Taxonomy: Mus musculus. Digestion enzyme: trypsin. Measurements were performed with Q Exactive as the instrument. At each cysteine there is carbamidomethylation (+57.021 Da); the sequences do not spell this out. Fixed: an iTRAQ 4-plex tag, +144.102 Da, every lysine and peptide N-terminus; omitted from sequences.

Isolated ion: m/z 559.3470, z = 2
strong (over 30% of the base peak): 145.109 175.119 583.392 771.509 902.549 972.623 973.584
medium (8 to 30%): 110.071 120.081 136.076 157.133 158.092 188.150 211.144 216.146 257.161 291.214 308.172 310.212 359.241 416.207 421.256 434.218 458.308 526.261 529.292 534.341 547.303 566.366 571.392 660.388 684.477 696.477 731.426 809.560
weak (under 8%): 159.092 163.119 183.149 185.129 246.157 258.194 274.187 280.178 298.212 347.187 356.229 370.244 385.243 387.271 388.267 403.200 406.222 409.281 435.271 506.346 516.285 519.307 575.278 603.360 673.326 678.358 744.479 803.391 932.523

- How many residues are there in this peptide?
  Peptide length = 9 residues.

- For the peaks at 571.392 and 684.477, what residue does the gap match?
  Observed 113.085, residue mass 113.084, matched to leucine or isoleucine (L/I).

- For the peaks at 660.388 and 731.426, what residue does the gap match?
  Taking the difference yields 71.038, in agreement with alanine (A), residue mass 71.037.

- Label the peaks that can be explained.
  175.119 (y1), 274.187 (y2), 387.271 (y3), 458.308 (y4), 571.392 (y5), 684.477 (y6), 771.509 (y7), 902.549 (y8), 216.146 (b1), 347.187 (b2), 434.218 (b3), 547.303 (b4), 660.388 (b5), 731.426 (b6), 158.092 (y1-NH3), 257.161 (y2-NH3), 370.244 (y3-NH3), 416.207 (b3-H2O), 529.292 (b4-H2O), 188.150 (a1), 406.222 (a3), 519.307 (a4), 298.212 (internal-IIA), 385.243 (internal-SIIA), 145.109 (intact tag)

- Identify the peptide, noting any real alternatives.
  AMSIIALVR
Estimated confidence: 99%
Could also be: n/a